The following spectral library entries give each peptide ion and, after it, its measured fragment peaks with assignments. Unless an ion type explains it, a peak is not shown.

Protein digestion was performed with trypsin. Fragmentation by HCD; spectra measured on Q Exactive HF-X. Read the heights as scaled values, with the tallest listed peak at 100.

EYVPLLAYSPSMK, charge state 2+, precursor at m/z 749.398
129.104  13 <y(1)-H2O>,
130.088  6 <y(1)-NH3>,
136.077  14 <Y immonium>,
147.115  14 <y(1)>,
183.152  42 <internal-PL-CO>,
197.131  7 <internal-VP>,
211.147  40 <internal-PL>,
265.122  73 <a(2)>,
275.106  21 <b(2)-H2O>,
293.117  100 <b(2)>,
324.232  18 <internal-PLL>,
374.173  5 <b(3)-H2O>,
392.187  7 <b(3)>,
395.269  9 <internal-PLLA>,
403.172  5 <internal-SPSM>,
462.244  37 <y(4)>,
549.277  23 <y(5)>,
553.806  28 <y(10)²⁺>,
558.334  5 <internal-PLLAY>,
712.343  24 <y(6)>,
783.381  44 <y(7)>,
896.466  48 <y(8)>,
1009.552  14 <y(9)>,
1106.605  93 <y(10)>
Posterior probability: 99%

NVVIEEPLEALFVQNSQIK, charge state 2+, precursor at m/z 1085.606
147.114  3 <y(1)>,
185.167  8 <internal-VI-CO>,
186.126  34 <a(2)>,
211.147  2 <internal-PL>,
213.163  10 <internal-VI>,
214.121  69 <b(2)>,
243.137  8 <internal-IE>,
259.096  5 <internal-EE>,
260.200  4 <y(2)>,
285.196  7 <a(3)>,
313.191  100 <b(3)>,
340.190  5 <internal-EPL>,
342.207  9 <internal-VIE>,
372.181  11 <internal-IEE>,
411.228  6 <internal-PLEA>,
426.276  21 <b(4)>,
471.251  10 <internal-VIEE>,
475.294  6 <y(4)>,
524.315  4 <internal-PLEAL>,
527.328  3 <a(5)>,
538.293  4 <b(5)-NH3>,
555.322  17 <b(5)>,
589.338  11 <y(5)>,
656.369  3 <a(6)>,
667.340  4 <b(6)-NH3>,
671.385  4 <internal-PLEALF>,
684.365  15 <b(6)>,
700.374  5 <y(6)-NH3>,
717.397  21 <y(6)>,
743.925  7 <y(13)²⁺>,
816.467  19 <y(7)>,
963.537  26 <y(8)>,
1076.622  15 <y(9)>,
1094.595  3 <b(10)>,
1147.661  19 <y(10)>,
1276.706  10 <y(11)>,
1389.788  4 <y(12)>,
1469.810  4 <y(13)-NH3>,
1486.845  81 <y(13)>,
1598.872  3 <y(14)-NH3>,
1615.886  15 <y(14)>,
1744.937  13 <y(15)>,
1858.029  8 <y(16)>
Posterior probability: 99%

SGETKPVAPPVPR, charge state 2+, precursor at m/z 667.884
102.056  2 <E immonium>,
145.063  4 <b(2)>,
175.121  2 <y(1)>,
255.147  2 <y(2)-NH3>,
268.167  2 <internal-PVA>,
272.175  4 <y(2)>,
274.107  11 <b(3)>,
294.185  2 <internal-PPV>,
347.159  2 <a(4)>,
357.144  6 <b(4)-H2O>,
375.156  19 <b(4)>,
416.762  4 <y(8)²⁺>,
480.811  6 <y(9)²⁺>,
485.242  7 <b(5)-H2O>,
531.332  3 <y(10)²⁺>,
565.353  21 <y(5)>,
636.391  6 <y(6)>,
658.883  3 <p-H2O²⁺>,
699.374  1 <b(7)>,
735.463  4 <y(7)>,
770.413  6 <b(8)>,
832.515  100 <y(8)>,
960.612  3 <y(9)>,
1063.599  2 <b(11)>
Posterior probability: 99%